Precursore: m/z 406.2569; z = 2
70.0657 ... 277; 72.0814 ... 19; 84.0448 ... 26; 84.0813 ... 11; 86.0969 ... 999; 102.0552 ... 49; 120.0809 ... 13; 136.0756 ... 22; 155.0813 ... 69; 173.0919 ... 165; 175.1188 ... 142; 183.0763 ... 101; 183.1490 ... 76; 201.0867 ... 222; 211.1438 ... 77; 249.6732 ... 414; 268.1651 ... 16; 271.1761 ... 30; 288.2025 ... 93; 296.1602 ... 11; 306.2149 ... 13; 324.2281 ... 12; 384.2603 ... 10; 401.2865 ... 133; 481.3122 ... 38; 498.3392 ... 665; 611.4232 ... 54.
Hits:
#1 EALPLIR: leaning
#2 EALPIIR: doubtful
Precursor neutral mass: 810.499 Da
Matched peaks for the leading candidate:
70.0657 ... 277 (imm P); 72.0814 ... 19 (unknown); 84.0448 ... 26 (imm E-H2O); 84.0813 ... 11 (unknown); 86.0969 ... 999 (imm L/I); 102.0552 ... 49 (a1); 120.0809 ... 13 (unknown); 136.0756 ... 22 (unknown); 155.0813 ... 69 (unknown); 173.0919 ... 165 (a2); 175.1188 ... 142 (y1); 183.0763 ... 101 (b2-H2O); 183.1490 ... 76 (int(LP-CO)); 201.0867 ... 222 (b2); 211.1438 ... 77 (int(LP)); 249.6732 ... 414 (y4 2+); 268.1651 ... 16 (unknown); 271.1761 ... 30 (y2-NH3); 288.2025 ... 93 (y2); 296.1602 ... 11 (b3-H2O); 306.2149 ... 13 (y5 2+); 324.2281 ... 12 (int(LPL)); 384.2603 ... 10 (y3-NH3); 401.2865 ... 133 (y3); 481.3122 ... 38 (y4-NH3); 498.3392 ... 665 (y4); 611.4232 ... 54 (y5).

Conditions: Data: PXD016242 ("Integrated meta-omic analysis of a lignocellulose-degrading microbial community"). Sample conditions: organism: SEM1b microbial consortium (Ruminiclostridium thermocellum, Coprothermobacter proteolyticus, Methanothermobacter thermautotrophicus and others); material: cells from culture; medium: spruce cellulose medium; time: 23 h. For digestion, trypsin was used. Which instrument and fragmentation? Q Exactive and HCD.